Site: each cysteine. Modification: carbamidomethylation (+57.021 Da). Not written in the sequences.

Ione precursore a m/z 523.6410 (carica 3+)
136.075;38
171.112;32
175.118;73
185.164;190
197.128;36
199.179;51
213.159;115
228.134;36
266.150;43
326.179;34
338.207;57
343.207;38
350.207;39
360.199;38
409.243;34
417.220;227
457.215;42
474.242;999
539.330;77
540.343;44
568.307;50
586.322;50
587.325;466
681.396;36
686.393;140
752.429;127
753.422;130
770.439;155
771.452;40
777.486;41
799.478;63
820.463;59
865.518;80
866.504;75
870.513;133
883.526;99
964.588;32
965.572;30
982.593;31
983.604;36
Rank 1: VLTGNTIALVLGGGGAR
Probability: 99%
Explained intensity: 81%
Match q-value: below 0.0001
Protein: Patatin-like phospholipase domain-containing protein 6 (PNPLA6, Q8IY17)
Residues: 973-989
Protein's organism: Homo sapiens
Annotated peaks: y1 175.12 | y4 360.20 | y5 417.22 | y6 474.24 | y7 587.33 | y8 686.39 | y9 799.48 | y10 870.51 | y11 983.60 | b2 213.16 | b6 586.32 | b8 770.44 | b9 883.53 | b10 982.59 | y6-17 457.22 | b6-18 568.31 | b7-18 681.40 | b8-18 752.43 | b9-18 865.52 | b9-17 866.50 | b10-18 964.59 | b10-17 965.57 | a2 185.16 | int. LG 171.11 | int. LGG 228.13

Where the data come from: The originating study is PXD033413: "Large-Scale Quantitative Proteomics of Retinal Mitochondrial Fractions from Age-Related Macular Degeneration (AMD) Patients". Sample organism: Homo sapiens. Recorded for this sample: material: retinal pigment epithelium, organelle-enriched fraction; clinical group: no AMD (Minnesota Grading System stage 1). Proteins were cut into peptides with trypsin. Note that the instrument was Orbitrap Fusion Lumos.